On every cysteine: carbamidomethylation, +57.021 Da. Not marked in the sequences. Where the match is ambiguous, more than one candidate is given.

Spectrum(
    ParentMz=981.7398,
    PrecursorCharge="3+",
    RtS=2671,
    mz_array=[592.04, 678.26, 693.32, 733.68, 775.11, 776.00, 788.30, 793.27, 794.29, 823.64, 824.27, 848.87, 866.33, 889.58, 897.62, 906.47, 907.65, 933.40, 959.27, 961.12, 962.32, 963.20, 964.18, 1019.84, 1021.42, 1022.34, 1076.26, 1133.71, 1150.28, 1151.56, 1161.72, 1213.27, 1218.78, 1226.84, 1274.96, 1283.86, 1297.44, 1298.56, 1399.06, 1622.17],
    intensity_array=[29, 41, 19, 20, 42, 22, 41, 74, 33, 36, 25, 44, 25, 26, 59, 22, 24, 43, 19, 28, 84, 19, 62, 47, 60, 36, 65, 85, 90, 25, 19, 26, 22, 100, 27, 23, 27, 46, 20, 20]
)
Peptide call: DSSDLQSSHCTLDEAFEDLDWDTEK
Confidence: near certain
PTMs: only the fixed ones
Chemical formula: C122H179N31O52S
Monoisotopic mass: 2942.2036 Da
Mass error: -2.0 ppm
Matched intensity: 63%
Bonds covered: 11 of 24
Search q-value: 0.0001
Neutral mass: 2942.198 Da
Assigned peaks:
678.26	y5
788.30	b14++
793.27	y6
794.29	y6 13C
823.64	b15++
897.62	b16++
906.47	y7
962.32	b17++
1019.84	b18++
1021.42	y8
1022.34	y8 13C
1076.26	b19++
1133.71	b20++
1150.28	y9
1213.27	y20++
1226.84	b21++
1274.96	b22-H2O++
1283.86	b22++
1297.44	y10
1399.06	b24++

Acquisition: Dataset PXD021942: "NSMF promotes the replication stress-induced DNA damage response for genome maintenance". The sample is from Homo sapiens. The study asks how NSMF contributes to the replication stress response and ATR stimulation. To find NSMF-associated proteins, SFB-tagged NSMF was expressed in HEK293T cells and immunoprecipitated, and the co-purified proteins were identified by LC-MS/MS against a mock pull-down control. Sample details: strain: HEK293T; material: cell lysate; extract: FLAG-M2 immunoprecipitation, in-gel digest. The protease here was trypsin. The measurements used Orbitrap Fusion Lumos as the mass spectrometer and CID for fragmentation. Expect fragment mass errors of up to 0.5 m/z.